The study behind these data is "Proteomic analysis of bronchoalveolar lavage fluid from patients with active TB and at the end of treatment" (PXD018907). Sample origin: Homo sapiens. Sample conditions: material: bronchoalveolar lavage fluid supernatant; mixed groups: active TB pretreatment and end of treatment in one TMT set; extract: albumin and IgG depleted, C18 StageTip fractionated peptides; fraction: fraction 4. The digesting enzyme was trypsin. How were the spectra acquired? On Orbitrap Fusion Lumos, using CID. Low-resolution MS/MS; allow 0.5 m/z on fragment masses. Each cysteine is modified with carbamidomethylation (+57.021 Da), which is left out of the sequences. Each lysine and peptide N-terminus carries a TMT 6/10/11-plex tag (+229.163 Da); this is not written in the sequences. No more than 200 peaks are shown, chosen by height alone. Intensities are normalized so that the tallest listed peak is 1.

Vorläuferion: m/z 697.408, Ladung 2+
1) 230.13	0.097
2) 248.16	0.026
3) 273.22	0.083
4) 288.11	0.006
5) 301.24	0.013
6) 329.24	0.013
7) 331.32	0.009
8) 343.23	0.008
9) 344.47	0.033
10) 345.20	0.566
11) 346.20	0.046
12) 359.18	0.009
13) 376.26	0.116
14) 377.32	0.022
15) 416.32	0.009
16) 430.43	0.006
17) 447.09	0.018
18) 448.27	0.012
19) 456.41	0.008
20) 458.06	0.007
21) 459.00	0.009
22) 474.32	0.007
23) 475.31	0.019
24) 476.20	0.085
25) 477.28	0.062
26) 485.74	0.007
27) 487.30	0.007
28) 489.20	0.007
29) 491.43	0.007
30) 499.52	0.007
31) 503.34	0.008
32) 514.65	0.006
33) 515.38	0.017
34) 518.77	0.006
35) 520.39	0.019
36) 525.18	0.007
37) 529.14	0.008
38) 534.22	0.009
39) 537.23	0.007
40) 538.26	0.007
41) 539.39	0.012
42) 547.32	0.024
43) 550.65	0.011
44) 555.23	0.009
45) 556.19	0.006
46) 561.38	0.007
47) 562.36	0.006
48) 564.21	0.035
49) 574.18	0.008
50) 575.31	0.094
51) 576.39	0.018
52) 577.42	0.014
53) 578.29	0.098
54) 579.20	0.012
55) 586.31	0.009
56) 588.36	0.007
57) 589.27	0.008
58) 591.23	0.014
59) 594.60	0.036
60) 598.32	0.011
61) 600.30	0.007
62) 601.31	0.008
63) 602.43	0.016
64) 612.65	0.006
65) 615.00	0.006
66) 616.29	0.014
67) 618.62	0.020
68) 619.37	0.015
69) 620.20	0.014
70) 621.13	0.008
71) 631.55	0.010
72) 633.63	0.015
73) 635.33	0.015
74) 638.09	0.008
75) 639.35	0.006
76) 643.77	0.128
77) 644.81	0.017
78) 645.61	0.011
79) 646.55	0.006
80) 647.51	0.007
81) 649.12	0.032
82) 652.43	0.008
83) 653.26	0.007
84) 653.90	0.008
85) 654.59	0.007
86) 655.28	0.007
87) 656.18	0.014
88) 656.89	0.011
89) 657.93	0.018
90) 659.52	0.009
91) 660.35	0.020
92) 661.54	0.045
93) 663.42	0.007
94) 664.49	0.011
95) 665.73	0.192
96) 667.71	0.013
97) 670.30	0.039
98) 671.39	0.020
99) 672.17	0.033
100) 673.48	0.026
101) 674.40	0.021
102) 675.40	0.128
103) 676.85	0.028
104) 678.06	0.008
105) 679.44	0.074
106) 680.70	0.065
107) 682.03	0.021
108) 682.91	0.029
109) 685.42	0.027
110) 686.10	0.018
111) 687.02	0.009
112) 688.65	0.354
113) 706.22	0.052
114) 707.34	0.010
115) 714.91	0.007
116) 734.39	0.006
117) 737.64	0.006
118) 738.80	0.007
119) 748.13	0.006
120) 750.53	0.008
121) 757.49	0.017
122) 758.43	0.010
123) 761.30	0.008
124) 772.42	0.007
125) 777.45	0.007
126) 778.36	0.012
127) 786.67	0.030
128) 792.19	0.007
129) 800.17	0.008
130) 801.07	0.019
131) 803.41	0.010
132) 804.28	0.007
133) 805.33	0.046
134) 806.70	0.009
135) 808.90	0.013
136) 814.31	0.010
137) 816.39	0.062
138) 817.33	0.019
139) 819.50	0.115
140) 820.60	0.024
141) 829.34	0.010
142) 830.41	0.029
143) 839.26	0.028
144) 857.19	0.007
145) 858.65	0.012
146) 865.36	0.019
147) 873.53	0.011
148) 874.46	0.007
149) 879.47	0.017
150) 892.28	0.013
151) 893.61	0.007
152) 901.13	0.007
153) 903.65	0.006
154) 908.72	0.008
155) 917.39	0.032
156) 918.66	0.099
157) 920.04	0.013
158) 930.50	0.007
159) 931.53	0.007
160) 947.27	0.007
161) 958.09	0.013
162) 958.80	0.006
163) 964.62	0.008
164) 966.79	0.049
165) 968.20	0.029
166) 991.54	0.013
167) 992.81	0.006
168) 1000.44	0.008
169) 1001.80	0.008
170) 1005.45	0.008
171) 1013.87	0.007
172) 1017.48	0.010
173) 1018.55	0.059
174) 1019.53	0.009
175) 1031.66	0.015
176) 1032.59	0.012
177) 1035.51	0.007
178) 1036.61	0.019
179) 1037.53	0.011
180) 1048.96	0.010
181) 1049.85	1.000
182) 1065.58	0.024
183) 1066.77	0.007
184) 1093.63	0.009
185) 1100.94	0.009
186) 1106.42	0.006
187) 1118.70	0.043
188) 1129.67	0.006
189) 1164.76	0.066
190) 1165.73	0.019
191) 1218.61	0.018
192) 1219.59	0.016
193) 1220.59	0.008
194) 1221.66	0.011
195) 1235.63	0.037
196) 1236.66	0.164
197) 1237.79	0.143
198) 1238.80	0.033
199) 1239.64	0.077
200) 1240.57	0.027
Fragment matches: 376.26 is y1 +K, 477.28 is y2 +T, 578.29 is y3 +T, 819.50 is y5 +LQ, 918.66 is y6 +V, 1049.85 is y7 +M, 345.20 is b1 +N[Deamidated], 476.20 is b2 +M, 575.31 is b3 +V, 816.39 is b5 +LQ, 917.39 is b6 +T, 1018.55 is b7 +T, 670.30 is b4-H2O, 547.32 is a3, 688.65 is precursor-H2O++, 377.32 is y1 isotope, 576.39 is b3 isotope, 579.20 is y3 isotope, 817.33 is b5 isotope, 820.60 is y5 isotope, 1019.53 is b7 isotope
Likeliest peptide: N[Deamidated]MVLQTTK
ID confidence: 99%
Modified residues: deamidation on N1 | Formula: C55[13C]8H110N12[15N]2O18S | Explained intensity: 45% | Backbone bonds with an ion: 6 of 7 | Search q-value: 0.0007 | Protein: IgGFc-binding protein (FCGBP, Q9Y6R7) | Residues: 4951-4958 | Neutral mass: 1392.801 Da